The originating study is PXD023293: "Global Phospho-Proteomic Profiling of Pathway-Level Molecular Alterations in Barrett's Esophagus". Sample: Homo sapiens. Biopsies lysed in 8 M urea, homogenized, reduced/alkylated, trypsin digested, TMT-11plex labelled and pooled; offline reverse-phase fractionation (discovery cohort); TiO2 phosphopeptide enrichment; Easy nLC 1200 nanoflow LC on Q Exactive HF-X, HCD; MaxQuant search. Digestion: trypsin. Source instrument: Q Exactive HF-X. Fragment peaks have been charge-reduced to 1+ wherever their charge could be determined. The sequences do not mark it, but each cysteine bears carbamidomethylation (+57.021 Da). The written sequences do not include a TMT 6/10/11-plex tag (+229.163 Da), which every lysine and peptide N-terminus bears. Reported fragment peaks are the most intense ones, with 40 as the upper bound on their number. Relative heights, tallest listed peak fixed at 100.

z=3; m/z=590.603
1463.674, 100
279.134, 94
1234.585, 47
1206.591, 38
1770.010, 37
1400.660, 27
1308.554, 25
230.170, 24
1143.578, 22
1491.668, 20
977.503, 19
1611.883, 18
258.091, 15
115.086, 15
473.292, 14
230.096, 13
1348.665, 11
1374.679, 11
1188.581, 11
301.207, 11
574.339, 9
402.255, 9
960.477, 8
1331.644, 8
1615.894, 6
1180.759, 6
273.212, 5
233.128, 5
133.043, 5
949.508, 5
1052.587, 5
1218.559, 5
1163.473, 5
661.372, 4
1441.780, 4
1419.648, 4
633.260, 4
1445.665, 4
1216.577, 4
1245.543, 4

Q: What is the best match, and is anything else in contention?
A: ATATSCRPCPCPY
Confidence in the match: 99%

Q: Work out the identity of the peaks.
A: 279.134 (y2 +PY) | 301.207 (b1 +A) | 402.255 (b2 +T) | 473.292 (b3 +A) | 574.339 (b4 +T) | 661.372 (b5 +S) | 977.503 (b7 +CR) | 1234.585 (b9 +PC) | 1331.644 (b10 +P) | 1491.668 (b11 +C) | 960.477 (b7-NH3) | 1216.577 (b9-H2O) | 273.212 (a1) | 949.508 (a7) | 1206.591 (a9) | 1463.674 (a11) | 133.043 (imm. C(cam)) | 230.170 (cleaved tag)

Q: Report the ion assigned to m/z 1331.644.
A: The signal at m/z 1331.644 is annotated b10: the first 10 residues (ATATSCRPCP), charge 1+.